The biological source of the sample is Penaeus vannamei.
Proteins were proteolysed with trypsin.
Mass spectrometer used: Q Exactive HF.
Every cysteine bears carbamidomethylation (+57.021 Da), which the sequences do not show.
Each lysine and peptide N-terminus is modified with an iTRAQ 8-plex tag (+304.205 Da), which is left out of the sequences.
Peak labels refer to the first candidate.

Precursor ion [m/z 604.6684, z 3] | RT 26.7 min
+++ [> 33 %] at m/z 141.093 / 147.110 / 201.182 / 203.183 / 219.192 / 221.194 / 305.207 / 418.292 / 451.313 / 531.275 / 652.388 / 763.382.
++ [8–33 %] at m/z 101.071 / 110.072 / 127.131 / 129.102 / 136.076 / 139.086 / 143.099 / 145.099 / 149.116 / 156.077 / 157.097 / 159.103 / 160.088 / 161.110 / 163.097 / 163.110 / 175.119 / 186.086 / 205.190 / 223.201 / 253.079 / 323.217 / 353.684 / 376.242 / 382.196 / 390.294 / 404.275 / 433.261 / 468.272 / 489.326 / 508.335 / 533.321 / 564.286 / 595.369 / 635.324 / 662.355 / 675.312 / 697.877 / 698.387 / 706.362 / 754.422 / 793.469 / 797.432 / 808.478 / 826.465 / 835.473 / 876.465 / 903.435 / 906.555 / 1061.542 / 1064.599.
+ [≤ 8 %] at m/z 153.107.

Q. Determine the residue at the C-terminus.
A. K, lysine.

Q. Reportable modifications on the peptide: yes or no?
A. The answer is no.

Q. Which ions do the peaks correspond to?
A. 451.313: y1+, 508.335: y2+, 595.369: y3+, 652.388: y4+, 808.478: y6+, 564.286: b3+, 635.324: b4+, 706.362: b5+, 763.382: b6+, 876.465: b7+, 1061.542: b9+, 101.071: imm. Q, 305.207: tag ion

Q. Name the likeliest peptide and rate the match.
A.
#1 SGDAAGLQGVGSGK (confident)

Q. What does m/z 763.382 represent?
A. At m/z 763.382: b6+, corresponding to the first 6 residues (SGDAAG), charge 1+.

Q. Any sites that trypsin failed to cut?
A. No, none.